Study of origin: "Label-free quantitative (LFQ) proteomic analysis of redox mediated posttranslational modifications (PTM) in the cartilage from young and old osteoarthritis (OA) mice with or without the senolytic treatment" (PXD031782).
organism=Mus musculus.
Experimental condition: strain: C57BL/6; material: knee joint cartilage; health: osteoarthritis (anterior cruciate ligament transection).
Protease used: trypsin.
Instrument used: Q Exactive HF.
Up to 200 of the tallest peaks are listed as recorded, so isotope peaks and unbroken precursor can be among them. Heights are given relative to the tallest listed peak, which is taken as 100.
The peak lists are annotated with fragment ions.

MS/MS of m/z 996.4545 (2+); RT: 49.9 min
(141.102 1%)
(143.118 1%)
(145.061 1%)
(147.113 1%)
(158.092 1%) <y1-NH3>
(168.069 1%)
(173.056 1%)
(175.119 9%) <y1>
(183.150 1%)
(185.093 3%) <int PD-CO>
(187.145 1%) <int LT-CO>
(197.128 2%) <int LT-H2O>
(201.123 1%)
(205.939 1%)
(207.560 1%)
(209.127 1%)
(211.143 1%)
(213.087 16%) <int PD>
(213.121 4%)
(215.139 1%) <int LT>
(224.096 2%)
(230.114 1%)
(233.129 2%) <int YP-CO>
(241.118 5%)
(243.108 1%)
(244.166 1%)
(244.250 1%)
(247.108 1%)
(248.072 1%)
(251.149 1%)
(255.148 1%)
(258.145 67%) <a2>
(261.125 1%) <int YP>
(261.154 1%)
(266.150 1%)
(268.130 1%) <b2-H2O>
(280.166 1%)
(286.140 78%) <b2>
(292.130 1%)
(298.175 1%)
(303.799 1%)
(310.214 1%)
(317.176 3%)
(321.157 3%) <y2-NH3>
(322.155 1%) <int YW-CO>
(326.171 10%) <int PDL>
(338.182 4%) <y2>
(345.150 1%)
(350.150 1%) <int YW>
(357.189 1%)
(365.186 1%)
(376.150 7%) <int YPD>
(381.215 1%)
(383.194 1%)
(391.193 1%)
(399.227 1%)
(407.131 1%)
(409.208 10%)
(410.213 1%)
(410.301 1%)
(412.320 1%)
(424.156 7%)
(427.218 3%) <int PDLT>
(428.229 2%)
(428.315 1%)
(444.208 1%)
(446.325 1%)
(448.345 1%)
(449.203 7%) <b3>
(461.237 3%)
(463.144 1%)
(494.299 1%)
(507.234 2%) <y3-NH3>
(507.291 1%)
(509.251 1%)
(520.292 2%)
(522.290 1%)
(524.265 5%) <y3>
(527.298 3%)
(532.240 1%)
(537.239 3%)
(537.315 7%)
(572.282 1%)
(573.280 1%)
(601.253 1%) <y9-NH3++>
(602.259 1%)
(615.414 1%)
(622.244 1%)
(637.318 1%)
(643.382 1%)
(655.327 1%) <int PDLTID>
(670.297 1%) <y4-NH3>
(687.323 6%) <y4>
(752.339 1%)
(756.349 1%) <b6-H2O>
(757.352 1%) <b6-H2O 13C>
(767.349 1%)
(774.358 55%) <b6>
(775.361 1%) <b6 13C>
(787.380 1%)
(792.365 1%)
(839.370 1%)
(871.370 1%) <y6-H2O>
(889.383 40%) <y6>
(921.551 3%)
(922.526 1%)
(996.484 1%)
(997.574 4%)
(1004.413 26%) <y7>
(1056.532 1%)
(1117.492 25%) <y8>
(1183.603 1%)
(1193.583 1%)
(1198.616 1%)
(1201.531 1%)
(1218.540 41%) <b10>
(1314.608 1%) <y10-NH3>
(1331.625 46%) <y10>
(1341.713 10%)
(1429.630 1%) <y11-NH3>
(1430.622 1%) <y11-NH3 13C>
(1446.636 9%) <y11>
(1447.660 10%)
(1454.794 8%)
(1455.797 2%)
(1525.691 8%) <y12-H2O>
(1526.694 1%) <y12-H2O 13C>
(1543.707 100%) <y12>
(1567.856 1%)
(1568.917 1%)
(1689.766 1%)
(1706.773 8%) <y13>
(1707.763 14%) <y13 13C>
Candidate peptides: {"[+57.0215]-VEYPDLTIDDSYWYR": "70%"}
Measured neutral mass: 1990.894 Da